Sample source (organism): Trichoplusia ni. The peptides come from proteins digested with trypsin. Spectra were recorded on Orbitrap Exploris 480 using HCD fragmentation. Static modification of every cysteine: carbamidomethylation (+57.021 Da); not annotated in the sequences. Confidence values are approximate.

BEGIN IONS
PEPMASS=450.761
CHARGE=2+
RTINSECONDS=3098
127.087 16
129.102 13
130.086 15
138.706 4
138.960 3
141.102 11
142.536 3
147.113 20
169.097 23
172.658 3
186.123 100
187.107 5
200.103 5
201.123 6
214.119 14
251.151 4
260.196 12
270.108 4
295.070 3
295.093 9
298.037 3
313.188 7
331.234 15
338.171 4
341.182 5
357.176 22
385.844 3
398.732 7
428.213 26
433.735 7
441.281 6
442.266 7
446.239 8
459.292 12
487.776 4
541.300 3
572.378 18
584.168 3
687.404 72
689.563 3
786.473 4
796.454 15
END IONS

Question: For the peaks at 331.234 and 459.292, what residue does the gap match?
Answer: Delta = 128.058; match: glutamine (Q) (residue mass 128.059).

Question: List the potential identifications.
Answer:
1) NVDIQALK	99%

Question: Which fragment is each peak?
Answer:
129.102: y(1)-H2O
130.086: y(1)-NH3
147.113: y(1)
186.123: a(2)
200.103: int. QA
214.119: b(2)
260.196: y(2)
313.188: int. IQA
331.234: y(3)
357.176: int. DIQ
428.213: int. DIQA
441.281: y(4)-H2O
442.266: y(4)-NH3
459.292: y(4)
572.378: y(5)
687.404: y(6)
786.473: y(7)

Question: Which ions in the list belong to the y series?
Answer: y1, y2, y3, y4, y5, y6 and y7.

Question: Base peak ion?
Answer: m/z 186.123 is due to a(2), that is, the first 2 residues (NV), charge 1+, minus CO.

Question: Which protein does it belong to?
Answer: transketolase (LOC113499721, A0A7E5W6G7), residues 6 to 13.